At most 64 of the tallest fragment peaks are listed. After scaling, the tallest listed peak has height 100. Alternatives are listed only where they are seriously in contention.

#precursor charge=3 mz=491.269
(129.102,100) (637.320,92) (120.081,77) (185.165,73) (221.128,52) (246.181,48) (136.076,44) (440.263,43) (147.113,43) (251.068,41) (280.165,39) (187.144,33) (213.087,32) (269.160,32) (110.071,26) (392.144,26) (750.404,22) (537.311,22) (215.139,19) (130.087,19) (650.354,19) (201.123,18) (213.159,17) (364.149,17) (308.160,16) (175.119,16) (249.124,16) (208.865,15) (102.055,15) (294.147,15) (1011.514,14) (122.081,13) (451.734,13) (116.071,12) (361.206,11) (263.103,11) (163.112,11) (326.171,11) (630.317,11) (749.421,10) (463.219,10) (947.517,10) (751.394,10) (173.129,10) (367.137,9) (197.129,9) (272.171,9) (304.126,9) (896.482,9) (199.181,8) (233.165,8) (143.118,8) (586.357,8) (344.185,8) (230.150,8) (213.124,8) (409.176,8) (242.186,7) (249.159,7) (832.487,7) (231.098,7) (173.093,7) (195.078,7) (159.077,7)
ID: VITFDFVIKDM[+15.9949]K
Confidence: 99%
Chemical formula: C69H110N14O19S
Monoisotopic mass: 1470.7792 Da
Intensity explained: 36%
Observed mass: 1470.785 Da
Peak labels: 129.102 = y1-H2O | 120.081 = imm F | 185.165 = a2 | 147.113 = y1 | 392.144 = y3-NH3 | 130.087 = y1-NH3 | 650.354 = y5 | 213.159 = b2 | 364.149 = int TFD | 294.147 = y2 | 1011.514 = y8 | 630.317 = y10^2+ | 749.421 = y6 | 947.517 = y8-CH4SO | 896.482 = y7 | 586.357 = y5-CH4SO | 230.150 = y2-CH4SO | 409.176 = y3 | 832.487 = y7-CH4SO

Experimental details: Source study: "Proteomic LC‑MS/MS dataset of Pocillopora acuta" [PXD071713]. The sample originates from Pocillopora acuta. Pools of 10 larvae extracted with TFA and neutralised with Tris, reduced (TCEP), alkylated (chloroacetamide), trypsin-digested and C18-desalted. NanoLC on CSH C18 with a 45 min gradient, Q Exactive HF, positive ESI, Top20 DDA. Conditions of this sample: material: whole larvae (pool of 10); time: planula larva. Proteolysis was carried out with trypsin. Data were collected with HCD fragmentation on Q Exactive HF.